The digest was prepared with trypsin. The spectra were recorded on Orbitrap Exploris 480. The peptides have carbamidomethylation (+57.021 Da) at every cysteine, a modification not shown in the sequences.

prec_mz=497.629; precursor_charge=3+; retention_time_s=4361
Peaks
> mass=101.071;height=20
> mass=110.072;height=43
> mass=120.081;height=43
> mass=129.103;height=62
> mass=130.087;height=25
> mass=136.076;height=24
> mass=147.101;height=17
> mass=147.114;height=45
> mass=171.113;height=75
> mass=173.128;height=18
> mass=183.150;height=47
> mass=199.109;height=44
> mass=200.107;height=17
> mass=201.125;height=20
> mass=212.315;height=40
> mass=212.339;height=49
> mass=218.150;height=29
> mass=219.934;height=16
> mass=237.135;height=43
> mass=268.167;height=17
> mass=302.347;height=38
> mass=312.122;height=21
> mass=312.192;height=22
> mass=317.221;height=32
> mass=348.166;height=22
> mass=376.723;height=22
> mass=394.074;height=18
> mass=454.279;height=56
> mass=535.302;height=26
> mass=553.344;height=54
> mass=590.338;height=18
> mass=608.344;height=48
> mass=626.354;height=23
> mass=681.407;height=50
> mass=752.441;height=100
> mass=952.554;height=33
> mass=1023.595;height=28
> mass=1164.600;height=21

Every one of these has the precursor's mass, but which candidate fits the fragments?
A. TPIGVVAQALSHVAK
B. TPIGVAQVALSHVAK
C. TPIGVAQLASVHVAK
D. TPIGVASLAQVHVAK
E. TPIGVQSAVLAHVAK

Best fit: D

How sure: 99%
Ions assigned: 101.071 = Q immonium; 110.072 = H immonium; 129.103 = y1-H2O; 130.087 = y1-NH3; 147.114 = y1; 171.113 = a2; 199.109 = b2; 201.125 = y2-NH3; 218.150 = y2; 237.135 = internal VH; 268.167 = internal PIG; 312.192 = b3; 317.221 = y3; 376.723 = y7++; 454.279 = y4; 553.344 = y5; 590.338 = y12++; 608.344 = b7-H2O; 626.354 = b7; 681.407 = y6; 752.441 = y7; 952.554 = y9; 1023.595 = y10